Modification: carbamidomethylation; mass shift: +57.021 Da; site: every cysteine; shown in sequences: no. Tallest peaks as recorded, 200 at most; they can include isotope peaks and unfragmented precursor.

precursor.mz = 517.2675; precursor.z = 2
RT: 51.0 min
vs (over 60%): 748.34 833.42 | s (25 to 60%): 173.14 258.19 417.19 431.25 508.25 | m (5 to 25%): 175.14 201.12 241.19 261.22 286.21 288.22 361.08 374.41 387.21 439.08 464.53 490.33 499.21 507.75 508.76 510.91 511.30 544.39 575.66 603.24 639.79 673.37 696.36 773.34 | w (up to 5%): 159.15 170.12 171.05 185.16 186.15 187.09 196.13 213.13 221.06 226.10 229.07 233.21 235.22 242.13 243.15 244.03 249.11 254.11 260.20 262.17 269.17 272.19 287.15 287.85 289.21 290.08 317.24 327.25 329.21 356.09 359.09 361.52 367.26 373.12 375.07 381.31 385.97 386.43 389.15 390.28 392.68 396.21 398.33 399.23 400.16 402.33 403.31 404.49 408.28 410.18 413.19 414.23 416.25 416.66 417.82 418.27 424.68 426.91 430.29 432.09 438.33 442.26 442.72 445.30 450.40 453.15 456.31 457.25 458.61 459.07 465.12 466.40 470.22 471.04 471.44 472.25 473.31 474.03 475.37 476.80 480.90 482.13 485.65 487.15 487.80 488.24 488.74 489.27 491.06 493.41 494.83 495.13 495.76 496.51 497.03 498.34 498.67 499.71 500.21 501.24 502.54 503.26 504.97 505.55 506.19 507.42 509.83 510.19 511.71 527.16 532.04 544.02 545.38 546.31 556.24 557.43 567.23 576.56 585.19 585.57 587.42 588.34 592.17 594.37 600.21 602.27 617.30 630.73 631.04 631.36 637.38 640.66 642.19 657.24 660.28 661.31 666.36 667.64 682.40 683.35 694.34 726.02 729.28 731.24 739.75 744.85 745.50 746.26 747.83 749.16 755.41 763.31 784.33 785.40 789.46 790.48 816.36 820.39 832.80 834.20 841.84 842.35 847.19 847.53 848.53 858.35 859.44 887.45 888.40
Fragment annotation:
261.22	y2 +NK
374.41	y3 +L
431.25	y4 +G
544.39	y5 +I
673.37	y6 +E
833.42	y7 +C
417.19	y7²⁺
201.12	b2 +SI
361.08	b3 +C
490.33	b4 +E
603.24	b5 +I
660.28	b6 +G
773.34	b7 +L
887.45	b8 +N
414.23	y4-NH3
585.19	b5-H2O
755.41	b7-H2O
173.14	a2
508.25	precursor-H2O²⁺
432.09	y4 M+1
545.38	y5 M+1
Proposed sequence: SICEIGLNK - near certain, 99%
Modifications: only the fixed ones
Calculated mass: 1032.5274 Da
Mass error: -6.7 ppm
Share of listed intensity explained: 41%
Protein's organism: Prymnesium parvum
Residues whose order the peaks leave open: S1-I2

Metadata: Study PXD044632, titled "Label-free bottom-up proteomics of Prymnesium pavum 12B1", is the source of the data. Species of origin: Prymnesium parvum. Recorded for this sample: strain: 12B1; material: lyophilized cell pellet; extract: tryptic peptides (urea/SDS lysate). Proteolysis: trypsin. Instrument and fragmentation method: Orbitrap Fusion, CID. The fragment scans are low resolution (about ±0.5 m/z).